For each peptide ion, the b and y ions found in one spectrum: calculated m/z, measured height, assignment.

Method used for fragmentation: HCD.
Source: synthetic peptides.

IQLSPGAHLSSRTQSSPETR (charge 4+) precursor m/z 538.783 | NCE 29
175.119   10 <y1>; 242.150   240 <b2>; 276.167   110 <y2>; 355.234   20 <b3>; 450.232   10 <y12(3+)>; 495.918   50 <y13(3+)>; 502.262   20 <y4>; 519.597   20 <y14(3+)>
570.955   1000 <y16(3+)>; 574.786   20 <y10(2+)>; 599.966   430 <y17(3+)>; 618.302   140 <y11(2+)>; 637.661   280 <y18(3+)>; 674.844   100 <y12(2+)>; 680.347   60 <y19(3+)>; 743.374   110 <y13(2+)>
778.892   20 <y14(2+)>; 807.403   70 <y15(2+)>; 855.930   250 <y16(2+)>; 899.446   110 <y17(2+)>; 905.432   10 <y8>

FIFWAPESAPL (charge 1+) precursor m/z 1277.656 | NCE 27
229.155   360 <y2>; 261.160   170 <b2>; 300.192   50 <y3>; 387.224   20 <y4>; 408.228   310 <b3>; 516.266   10 <y5>; 594.307   200 <b4>; 613.319   1000 <y6>
665.345   580 <b5>; 684.356   130 <y7>; 762.397   30 <b6>; 891.440   40 <b7>; 978.472   100 <b8>; 1049.509   210 <b9>

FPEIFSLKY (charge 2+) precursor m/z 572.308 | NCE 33
182.081   270 <y1>; 245.128   300 <b2>; 310.176   400 <y2>; 374.171   360 <b3>; 423.260   90 <y3>; 487.255   270 <b4>; 498.774   1000 <y8(2+)>; 510.292   170 <y4>
657.361   320 <y5>; 721.356   90 <b6>; 770.445   390 <y6>; 899.487   400 <y7>; 996.540   260 <y8>